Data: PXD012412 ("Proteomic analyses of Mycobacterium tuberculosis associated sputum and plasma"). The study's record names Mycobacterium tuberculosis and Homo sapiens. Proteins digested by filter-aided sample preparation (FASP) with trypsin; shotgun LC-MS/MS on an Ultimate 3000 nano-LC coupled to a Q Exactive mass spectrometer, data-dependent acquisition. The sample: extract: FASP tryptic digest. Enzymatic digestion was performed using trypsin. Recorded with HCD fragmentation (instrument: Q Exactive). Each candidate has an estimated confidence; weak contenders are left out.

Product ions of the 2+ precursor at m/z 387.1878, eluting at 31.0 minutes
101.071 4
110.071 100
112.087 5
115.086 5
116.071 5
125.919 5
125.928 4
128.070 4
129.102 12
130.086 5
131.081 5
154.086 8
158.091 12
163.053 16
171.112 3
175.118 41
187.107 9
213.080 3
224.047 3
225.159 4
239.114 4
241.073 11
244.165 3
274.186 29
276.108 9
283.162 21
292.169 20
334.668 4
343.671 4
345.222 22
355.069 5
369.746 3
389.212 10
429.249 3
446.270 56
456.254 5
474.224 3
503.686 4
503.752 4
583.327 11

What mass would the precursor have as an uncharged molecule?
772.361 Da, from (m/z − 1.00728) × 2.

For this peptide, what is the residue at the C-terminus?
Arginine (R)

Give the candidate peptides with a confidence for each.
SCHTGLR
How sure: firm, 98%

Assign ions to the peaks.
110.071 (immonium H); 112.087 (immonium R-NH3); 158.091 (y(1)-NH3); 163.053 (a(2)); 171.112 (int(GL)); 175.118 (y(1)); 213.080 (int(CH-CO)); 239.114 (int(HT)); 241.073 (int(CH)); 283.162 (y(5)-H2O++); 292.169 (y(5)++); 334.668 (y(6)-H2O++); 343.671 (y(6)++); 345.222 (y(3)); 446.270 (y(4)); 583.327 (y(5))

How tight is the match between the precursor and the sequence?
With a calculated m/z of 387.1898, the error comes to -5.1 ppm.

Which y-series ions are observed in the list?
y1, y3, y4, y5 and y6.

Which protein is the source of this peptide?
Lactotransferrin (LTF, P02788, Homo sapiens), residues 133 to 139.